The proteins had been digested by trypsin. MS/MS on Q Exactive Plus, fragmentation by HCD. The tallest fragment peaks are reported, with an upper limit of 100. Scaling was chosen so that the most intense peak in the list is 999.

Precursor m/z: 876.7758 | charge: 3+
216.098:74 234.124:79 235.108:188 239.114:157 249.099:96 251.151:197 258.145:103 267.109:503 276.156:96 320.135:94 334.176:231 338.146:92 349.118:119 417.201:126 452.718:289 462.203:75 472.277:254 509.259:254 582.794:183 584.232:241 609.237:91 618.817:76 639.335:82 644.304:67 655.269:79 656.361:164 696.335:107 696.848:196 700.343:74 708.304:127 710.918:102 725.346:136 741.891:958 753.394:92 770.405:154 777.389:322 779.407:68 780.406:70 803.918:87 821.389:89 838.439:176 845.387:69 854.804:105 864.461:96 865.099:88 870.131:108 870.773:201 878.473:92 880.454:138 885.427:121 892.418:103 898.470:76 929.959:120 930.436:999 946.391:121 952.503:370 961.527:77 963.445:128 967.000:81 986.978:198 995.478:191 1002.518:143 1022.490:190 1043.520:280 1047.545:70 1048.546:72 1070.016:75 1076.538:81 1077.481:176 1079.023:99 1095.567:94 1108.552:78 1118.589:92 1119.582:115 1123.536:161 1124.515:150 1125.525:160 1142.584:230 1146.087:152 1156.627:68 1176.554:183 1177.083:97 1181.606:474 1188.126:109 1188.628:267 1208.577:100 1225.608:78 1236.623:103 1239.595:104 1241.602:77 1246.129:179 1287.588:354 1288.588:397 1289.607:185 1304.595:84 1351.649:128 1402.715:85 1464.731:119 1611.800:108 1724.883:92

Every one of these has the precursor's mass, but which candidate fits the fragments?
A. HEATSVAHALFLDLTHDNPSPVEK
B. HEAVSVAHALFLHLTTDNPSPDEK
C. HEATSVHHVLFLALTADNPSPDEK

The peptide is HEATSVAHALFLDLTHDNPSPVEK (A).

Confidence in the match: 0.99
Interpreted peaks:
239.114 a2
249.099 b2-H2O
258.145 y2-H2O
267.109 b2
276.156 y2
320.135 b3-H2O
338.146 b3
417.201 b8++
452.718 b9++
472.277 y4
509.259 b10++
582.794 b11++
618.817 y11++
639.335 b12++
656.361 y6
696.335 b7
696.848 b13++
753.394 b14++
770.405 y7
803.918 b15++
870.773 precursor-H2O+++
885.427 y8
898.470 y16++
929.959 b17++
967.000 y17++
986.978 b18++
1002.518 y18++
1022.490 y9
1070.016 b20-H2O++
1079.023 b20++
1095.567 y20++
1123.536 y10
1146.087 y21++
1177.083 b22++
1181.606 y22++
1236.623 y11
1241.602 b23++
1246.129 y23++
1351.649 y12
1464.731 y13
1611.800 y14
1724.883 y15